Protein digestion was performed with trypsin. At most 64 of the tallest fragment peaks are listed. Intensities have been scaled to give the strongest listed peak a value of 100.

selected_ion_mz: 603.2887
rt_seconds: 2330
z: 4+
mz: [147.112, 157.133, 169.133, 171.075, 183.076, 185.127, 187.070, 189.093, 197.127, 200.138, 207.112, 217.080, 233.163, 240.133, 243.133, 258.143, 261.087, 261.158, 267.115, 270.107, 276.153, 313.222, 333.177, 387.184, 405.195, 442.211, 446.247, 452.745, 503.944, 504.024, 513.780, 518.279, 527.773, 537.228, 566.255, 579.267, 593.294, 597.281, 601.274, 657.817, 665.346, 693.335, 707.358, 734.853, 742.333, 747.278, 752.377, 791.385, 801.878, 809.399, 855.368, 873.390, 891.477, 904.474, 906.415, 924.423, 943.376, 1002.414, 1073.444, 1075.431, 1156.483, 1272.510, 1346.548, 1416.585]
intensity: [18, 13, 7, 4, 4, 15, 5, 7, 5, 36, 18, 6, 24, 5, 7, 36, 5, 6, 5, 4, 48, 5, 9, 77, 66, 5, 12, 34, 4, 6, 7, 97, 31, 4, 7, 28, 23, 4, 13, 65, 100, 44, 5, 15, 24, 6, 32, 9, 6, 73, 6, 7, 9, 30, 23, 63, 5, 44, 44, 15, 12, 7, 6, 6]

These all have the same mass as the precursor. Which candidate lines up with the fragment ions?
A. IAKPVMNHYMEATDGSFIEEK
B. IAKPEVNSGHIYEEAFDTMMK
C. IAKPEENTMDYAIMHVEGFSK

Option A. Matched fragment ions of the b and y series: 18 for A, 3 for B and 3 for C.

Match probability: 99%
Fragment matches: y1 = 147.11 | y2 = 276.15 | y3 = 405.20 | y4 = 518.28 | y5 = 665.35 | y5(2+) = 333.18 | y6 = 752.38 | y7 = 809.40 | y8 = 924.42 | b2 = 185.13 | b3 = 313.22 | b8 = 891.48 | b8(2+) = 446.25 | b9(2+) = 527.77 | b10(2+) = 593.29 | b11(2+) = 657.82 | b12(2+) = 693.34 | b16(2+) = 873.39 | y2-H2O = 258.14 | y3-H2O = 387.18 | y7-H2O = 791.39 | y8-H2O = 906.42 | b4-NH3(2+) = 197.13 | b13-H2O(2+) = 734.85 | a2 = 157.13 | int. AK = 200.14 | int. TD = 217.08 | int. FI-CO = 233.16 | int. IE = 243.13 | int. ME = 261.09 | int. FI = 261.16 | int. PVMN = 442.21 | int. PVMNH = 579.27 | int. PVMNHY = 742.33